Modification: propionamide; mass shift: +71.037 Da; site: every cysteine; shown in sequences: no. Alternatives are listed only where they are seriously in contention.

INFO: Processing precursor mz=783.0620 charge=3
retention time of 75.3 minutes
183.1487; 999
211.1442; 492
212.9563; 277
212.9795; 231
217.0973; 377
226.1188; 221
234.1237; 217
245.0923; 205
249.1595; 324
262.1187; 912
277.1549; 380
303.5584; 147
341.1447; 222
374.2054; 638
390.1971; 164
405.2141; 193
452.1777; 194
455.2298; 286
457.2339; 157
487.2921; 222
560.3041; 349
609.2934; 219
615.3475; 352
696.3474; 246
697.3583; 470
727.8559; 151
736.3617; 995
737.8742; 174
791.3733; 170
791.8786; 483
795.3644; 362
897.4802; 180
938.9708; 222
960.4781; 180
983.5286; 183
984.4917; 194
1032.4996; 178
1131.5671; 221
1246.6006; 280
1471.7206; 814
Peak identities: internal PI-CO at 183.1487, internal PI at 211.1442, internal QP at 226.1188, a2 at 234.1237, b2-NH3 at 245.0923, internal IY-CO at 249.1595, b2 at 262.1187, internal IY at 277.1549, internal PQD at 341.1447, internal PIY at 374.2054, y3 at 390.1971, internal YLQ at 405.2141, b4-NH3 at 455.2298, internal PIYL at 487.2921, y5 at 560.3041, internal PIYLQ at 615.3475, y6 at 697.3583, y13-NH3^2 at 727.8559, y13^2 at 736.3617, y14-H2O^2 at 791.3733, y14-NH3^2 at 791.8786, y8 at 897.4802, y9 at 984.4917, y10 at 1131.5671, y11 at 1246.6006, y13 at 1471.7206
Candidate peptides:
#1 FNPIYLQPQDFSSIHGINEK (confidence 0.90)
Mods: none
Calculated mass: 2346.1644 Da
Error: -0.1 ppm
Intensity explained: 76%
Bonds covered: 9 of 19
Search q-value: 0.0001
Source protein: N-fatty-acyl-amino acid synthase/hydrolase PM20D1 (PM20D1, Q2T9M7)
Species: Bos taurus
Order not fixed by the main ion series: F1-N2, P3-Q7, P8-Q9, S13-I14, G16-I17, N18-K20

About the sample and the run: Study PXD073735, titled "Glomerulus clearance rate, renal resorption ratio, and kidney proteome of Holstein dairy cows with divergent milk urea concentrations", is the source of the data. Taxon: Bos taurus. Conditions of this sample: strain: German Holstein; material: kidney cortex and medulla; medium: total mixed ration, 15% crude protein. The sample was digested using trypsin. For these measurements the instrument was Q Exactive HF.